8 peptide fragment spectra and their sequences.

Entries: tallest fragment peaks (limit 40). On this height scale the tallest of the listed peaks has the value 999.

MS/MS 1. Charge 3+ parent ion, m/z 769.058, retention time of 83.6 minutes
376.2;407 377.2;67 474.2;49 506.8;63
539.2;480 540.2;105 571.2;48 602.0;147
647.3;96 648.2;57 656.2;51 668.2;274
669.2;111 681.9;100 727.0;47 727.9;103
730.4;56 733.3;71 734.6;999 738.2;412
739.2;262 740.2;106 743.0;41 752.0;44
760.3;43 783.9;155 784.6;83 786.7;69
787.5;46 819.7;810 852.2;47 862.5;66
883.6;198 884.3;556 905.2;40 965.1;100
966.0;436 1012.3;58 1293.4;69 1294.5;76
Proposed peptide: [+229.1629]-DLINGYEC[+57.0215]VC[+57.0215]LAEYK[+229.1629]
Probability correct: 0.99
Other candidates: nothing close
Molecular formula: C96[13C]8H163N21[15N]2O31S2
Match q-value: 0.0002
Interpreted peaks:
- 819.7: b12++
- 884.3: b13++
- 539.2: y2
- 376.2: y1
- 668.2: y3
- 783.9: b11++
- 669.2: y3 isotope
- 540.2: y2 isotope
- 965.1: b14++
- 647.3: b9++
- 1293.4: b9
- 377.2: y1 isotope
- 506.8: y6++
- 1012.3: y6
- 571.2: b3
- 852.2: y5
- 905.2: b6

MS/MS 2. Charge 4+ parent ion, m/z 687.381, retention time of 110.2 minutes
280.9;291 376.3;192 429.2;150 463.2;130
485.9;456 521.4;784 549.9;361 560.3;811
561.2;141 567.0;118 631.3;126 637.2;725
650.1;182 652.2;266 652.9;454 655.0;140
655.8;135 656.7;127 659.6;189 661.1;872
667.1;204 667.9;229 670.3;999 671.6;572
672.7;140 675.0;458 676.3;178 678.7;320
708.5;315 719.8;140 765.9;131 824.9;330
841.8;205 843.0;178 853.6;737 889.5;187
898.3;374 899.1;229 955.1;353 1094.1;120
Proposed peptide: [+229.1629]-GDVSGVLIAGGENGNIILYDPSK[+229.1629]
Probability correct: 0.90
Other candidates: nothing close
Molecular formula: C116[13C]8H202N28[15N]2O39
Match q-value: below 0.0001
Interpreted peaks:
- 560.3: y3
- 853.6: y14++
- 675.0: y10++ or y4
- 898.3: b17++
- 955.1: b18++
- 824.9: y13++
- 280.9: y3++
- 841.8: b16++
- 376.3: y1
- 889.5: b17-H2O++ or y15++
- 561.2: y3 isotope
- 463.2: y2
- 1094.1: b20++

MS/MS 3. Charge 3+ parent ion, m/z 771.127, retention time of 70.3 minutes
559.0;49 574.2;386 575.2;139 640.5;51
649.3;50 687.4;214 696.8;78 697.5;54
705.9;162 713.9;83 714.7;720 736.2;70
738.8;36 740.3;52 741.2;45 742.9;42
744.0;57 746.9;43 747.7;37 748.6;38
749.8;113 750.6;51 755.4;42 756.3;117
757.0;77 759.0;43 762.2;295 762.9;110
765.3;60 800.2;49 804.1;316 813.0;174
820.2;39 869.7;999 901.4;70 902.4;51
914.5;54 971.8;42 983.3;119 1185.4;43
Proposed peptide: [+229.1629]-DTVTIHSVGGTITILPTK[+229.1629]
Probability correct: 0.90
Other candidates: nothing close
Molecular formula: C98[13C]8H181N23[15N]2O31
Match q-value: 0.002
Interpreted peaks:
- 869.7: b15++
- 574.2: y3
- 804.1: b14-H2O++
- 687.4: y4
- 813.0: b14++
- 705.9: b12++
- 575.2: y3 isotope
- 983.3: b7
- 756.3: b13++
- 901.4: y6
- 902.4: y6 isotope
- 649.3: b11++

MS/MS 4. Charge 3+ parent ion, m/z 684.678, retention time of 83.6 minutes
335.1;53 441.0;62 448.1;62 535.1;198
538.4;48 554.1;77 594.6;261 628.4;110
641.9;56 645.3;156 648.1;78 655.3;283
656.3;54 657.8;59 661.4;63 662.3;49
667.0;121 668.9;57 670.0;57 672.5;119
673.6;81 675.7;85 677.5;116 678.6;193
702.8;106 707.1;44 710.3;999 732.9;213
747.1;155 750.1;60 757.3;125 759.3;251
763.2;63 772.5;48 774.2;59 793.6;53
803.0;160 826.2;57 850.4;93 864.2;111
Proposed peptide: [+229.1629]-LNC[+57.0215]WGSQLTDISIC[+57.0215]R
Probability correct: 0.90
Other candidates: nothing close
Molecular formula: C84[13C]4H143N24[15N]O27S2
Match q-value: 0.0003
Interpreted peaks:
- 594.6: b8++
- 759.3: b11++
- 535.1: y4
- 678.6: p-H2O+++
- 803.0: b12++
- 645.3: b9++
- 864.2: y7
- 702.8: b10++
- 850.4: b13-H2O++
- 648.1: y5
- 763.2: y6
- 448.1: y3

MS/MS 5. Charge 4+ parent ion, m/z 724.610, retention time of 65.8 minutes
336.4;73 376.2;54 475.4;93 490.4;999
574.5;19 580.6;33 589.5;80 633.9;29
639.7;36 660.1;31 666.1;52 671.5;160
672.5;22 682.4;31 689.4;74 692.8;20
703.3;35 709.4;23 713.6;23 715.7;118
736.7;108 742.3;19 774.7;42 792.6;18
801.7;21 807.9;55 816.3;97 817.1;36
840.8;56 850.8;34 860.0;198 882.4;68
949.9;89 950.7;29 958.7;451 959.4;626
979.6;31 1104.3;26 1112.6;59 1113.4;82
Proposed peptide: [+229.1629]-SNSQC[+57.0215]DSHDEEISPTPPNPVVK[+229.1629]
Probability correct: 0.90
Other candidates: nothing close
Molecular formula: C116[13C]8H197N31[15N]2O44S
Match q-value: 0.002
Interpreted peaks:
- 490.4: a3 or y7++
- 959.4: b15++
- 860.0: b13++
- 671.5: y4
- 816.3: b12++
- 475.4: y2
- 949.9: b15-H2O++
- 1113.4: b18++
- 589.5: y9++
- 689.4: y11++
- 336.4: y4++
- 882.4: y6
- 376.2: y1
- 979.6: y7
- 672.5: y4 isotope
- 574.5: y3

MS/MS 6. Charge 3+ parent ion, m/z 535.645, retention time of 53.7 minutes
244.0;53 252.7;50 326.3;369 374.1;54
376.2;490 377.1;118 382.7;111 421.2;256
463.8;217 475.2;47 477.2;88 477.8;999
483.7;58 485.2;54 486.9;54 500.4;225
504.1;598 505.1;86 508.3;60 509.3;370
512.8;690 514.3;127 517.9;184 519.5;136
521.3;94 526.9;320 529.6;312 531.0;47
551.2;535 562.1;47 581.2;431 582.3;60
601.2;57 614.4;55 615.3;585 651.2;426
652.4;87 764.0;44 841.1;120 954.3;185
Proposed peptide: [+229.1629]-HDVPYLFQK[+229.1629]
Probability correct: 0.99
Other candidates: nothing close
Molecular formula: C71[13C]8H119N15[15N]2O18
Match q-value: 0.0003
Interpreted peaks:
- 477.8: b6++
- 512.8: y6++
- 504.1: y2
- 615.3: b8++
- 551.2: b7++
- 376.2: y1
- 581.2: b3
- 651.2: y3
- 326.3: y3++
- 529.6: p-H2O+++
- 421.2: b5++
- 954.3: b6
- 841.1: b5
- 377.1: y1 isotope
- 382.7: y4++
- 652.4: y3 isotope
- 505.1: y2 isotope
- 582.3: b3 isotope
- 252.7: y2++
- 562.1: y7++

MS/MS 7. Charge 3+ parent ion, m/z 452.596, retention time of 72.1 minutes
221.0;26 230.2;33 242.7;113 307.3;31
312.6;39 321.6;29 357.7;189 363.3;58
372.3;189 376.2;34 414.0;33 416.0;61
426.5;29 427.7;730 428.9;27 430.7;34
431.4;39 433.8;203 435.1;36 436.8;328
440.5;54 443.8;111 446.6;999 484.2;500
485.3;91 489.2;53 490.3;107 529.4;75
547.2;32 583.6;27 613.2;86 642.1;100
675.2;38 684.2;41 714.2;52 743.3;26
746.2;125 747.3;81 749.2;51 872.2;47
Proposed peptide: [+229.1629]-DPSLTEPVIR
Probability correct: 0.90
Other candidates: nothing close
Molecular formula: C57[13C]4H103N14[15N]O19
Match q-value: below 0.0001
Interpreted peaks:
- 446.6: p-H2O+++
- 427.7: b6-H2O++
- 484.2: y4
- 436.8: b6++
- 357.7: y6++
- 372.3: b5++
- 242.7: y4++
- 642.1: b4
- 613.2: y5
- 714.2: y6
- 872.2: b6
- 743.3: b5

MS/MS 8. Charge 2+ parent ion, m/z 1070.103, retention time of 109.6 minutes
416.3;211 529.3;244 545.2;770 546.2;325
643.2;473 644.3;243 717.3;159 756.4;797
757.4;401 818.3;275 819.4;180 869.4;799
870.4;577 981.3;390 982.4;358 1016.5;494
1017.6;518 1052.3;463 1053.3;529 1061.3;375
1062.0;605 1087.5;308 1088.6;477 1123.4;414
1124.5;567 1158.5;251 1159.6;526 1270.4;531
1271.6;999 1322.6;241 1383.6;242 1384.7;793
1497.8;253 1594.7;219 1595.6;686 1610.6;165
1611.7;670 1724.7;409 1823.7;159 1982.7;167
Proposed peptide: [+229.1629]-SVINLLFAAYTGDVSALR
Probability correct: 0.99
Other candidates: nothing close
Molecular formula: C95[13C]4H160N23[15N]O28
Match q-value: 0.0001
Interpreted peaks:
- 869.4: b6
- 756.4: b5
- 545.2: y5
- 1062.0: p-NH3++
- 1270.4: y12
- 1016.5: b7
- 643.2: b4
- 1052.3: y10
- 1123.4: y11
- 757.4: b5 isotope
- 981.3: y9
- 1061.3: p-H2O++
- 546.2: y5 isotope
- 1087.5: b8
- 818.3: y8
- 1158.5: b9
- 529.3: b3
- 644.3: b4 isotope
- 1383.6: y13
- 1594.7: b13
- 416.3: b2
- 819.4: y8 isotope
- 1610.6: y15
- 717.3: y7

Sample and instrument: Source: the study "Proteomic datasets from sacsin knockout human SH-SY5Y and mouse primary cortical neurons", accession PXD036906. Source organism: Mus musculus. Digest: trypsin. Ion dissociation was performed by CID. Expect fragment mass errors of up to 0.5 m/z.